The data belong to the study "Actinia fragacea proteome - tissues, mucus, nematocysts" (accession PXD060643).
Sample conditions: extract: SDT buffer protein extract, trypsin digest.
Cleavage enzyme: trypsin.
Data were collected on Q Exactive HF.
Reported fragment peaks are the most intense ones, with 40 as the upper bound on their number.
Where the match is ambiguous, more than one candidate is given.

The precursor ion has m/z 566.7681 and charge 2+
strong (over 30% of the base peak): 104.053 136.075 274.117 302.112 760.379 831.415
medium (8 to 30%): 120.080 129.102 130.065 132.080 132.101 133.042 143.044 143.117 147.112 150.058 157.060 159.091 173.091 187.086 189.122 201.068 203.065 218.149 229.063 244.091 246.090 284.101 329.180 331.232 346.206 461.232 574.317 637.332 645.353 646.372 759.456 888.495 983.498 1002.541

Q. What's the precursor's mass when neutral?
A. By the relation M = (m/z − 1.00728) × 2, M is 1131.522 Da.

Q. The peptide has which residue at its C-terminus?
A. K = lysine.

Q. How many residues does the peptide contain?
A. Residue count: 10.

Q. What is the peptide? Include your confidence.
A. DWADALDQAK [firm]

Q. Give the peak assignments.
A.
* 274.117 = a2
* 831.415 = y8
* 302.112 = b2
* 760.379 = y7
* 645.353 = y6
* 284.101 = b2-H2O
* 461.232 = y4
* 329.180 = y3-NH3
* 218.149 = y2
* 129.102 = y1-H2O
* 159.091 = imm W
* 147.112 = y1
* 346.206 = y3
* 244.091 = internal DQ
* 574.317 = y5

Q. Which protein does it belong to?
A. Uncharacterized protein LOC116300823 (LOC116300823, A0A6P8IFX5, Actinia tenebrosa), residues 326 to 335 (shared; other genes: 1).

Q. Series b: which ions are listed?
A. b2.

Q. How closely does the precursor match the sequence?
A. The theoretical value, m/z 566.7671, yields a relative error of +1.8 ppm.